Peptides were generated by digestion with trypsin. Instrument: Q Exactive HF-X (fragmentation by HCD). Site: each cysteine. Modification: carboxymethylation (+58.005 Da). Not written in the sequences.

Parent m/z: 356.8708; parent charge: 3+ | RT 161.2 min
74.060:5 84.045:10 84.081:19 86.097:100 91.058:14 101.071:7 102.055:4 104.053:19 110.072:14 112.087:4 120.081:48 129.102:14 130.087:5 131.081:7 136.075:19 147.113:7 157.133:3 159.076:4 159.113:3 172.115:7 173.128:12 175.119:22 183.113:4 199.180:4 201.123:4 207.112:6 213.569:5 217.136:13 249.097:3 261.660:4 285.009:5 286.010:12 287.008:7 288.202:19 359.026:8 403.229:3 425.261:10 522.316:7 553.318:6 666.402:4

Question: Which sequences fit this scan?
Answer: MLSALQHLR, 99%

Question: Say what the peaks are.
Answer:
  86.097 immonium L/I
  175.119 y1
  104.053 immonium M
  288.202 y2
  110.072 immonium H
  217.136 a2
  173.128 internal LS-CO
  84.045 immonium Q-NH3
  425.261 y3
  101.071 immonium Q
  131.081 internal SA-CO
  553.318 y4
  201.123 internal LS
  666.402 y5
  183.113 internal LS-H2O
  159.076 internal SA
  112.087 immonium R-NH3

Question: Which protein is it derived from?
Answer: F-box and leucine rich repeat protein 18 (FBXL18, U3FR49, Callithrix jacchus), residues 139 to 147.